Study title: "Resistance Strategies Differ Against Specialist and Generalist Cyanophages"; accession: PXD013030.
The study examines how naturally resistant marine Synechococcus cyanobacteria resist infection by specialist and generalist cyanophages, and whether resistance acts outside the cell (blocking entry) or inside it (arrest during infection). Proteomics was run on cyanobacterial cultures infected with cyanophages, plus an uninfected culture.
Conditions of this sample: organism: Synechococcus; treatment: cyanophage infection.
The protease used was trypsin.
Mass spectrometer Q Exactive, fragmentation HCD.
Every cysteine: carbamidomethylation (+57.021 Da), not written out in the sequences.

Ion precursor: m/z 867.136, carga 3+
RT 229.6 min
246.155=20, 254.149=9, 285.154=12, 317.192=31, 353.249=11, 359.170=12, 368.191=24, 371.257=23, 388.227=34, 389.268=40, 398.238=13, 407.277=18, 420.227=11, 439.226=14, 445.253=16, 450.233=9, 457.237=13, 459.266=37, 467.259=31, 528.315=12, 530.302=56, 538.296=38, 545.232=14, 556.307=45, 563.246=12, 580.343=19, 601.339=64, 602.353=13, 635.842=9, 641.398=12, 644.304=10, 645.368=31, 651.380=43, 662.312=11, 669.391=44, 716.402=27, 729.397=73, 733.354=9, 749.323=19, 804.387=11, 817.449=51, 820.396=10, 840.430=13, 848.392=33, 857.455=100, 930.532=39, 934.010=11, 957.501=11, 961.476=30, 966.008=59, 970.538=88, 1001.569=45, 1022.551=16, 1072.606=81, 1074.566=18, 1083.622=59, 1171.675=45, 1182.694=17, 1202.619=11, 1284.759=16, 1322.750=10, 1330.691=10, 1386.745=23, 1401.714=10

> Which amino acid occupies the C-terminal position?
Arginine, symbol R.

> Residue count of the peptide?
27 residues long.

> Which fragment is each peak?
246.155 -> y2; 254.149 -> b3-H2O; 285.154 -> int. GGAV; 317.192 -> y3; 359.170 -> int. PNF; 368.191 -> b5-H2O; 388.227 -> y4; 439.226 -> b6-H2O; 457.237 -> b6; 459.266 -> y5; 528.315 -> a7; 530.302 -> y6; 538.296 -> b7-H2O; 556.307 -> b7; 601.339 -> y7; 641.398 -> a8; 651.380 -> b8-H2O; 669.391 -> b8; 729.397 -> y8; 840.430 -> y9-NH3; 857.455 -> y9; 934.010 -> y19-CH4SO(2+); 957.501 -> y19-NH3(2+); 966.008 -> y19(2+); 970.538 -> y10; 1022.551 -> y20(2+); 1083.622 -> y11; 1182.694 -> y12; 1322.750 -> y14-CH4SO; 1386.745 -> y14

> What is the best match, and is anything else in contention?
ASIGGAVIPNFSVGM[Oxidation]VLLQQAAAAAAR
Conf.: almost certain
Alternatives: -

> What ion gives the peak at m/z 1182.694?
The ion y12 gives the peak at m/z 1182.694; it corresponds to the last 12 residues (VLLQQAAAAAAR), charge 1+.

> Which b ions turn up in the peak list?
b6, b7 and b8.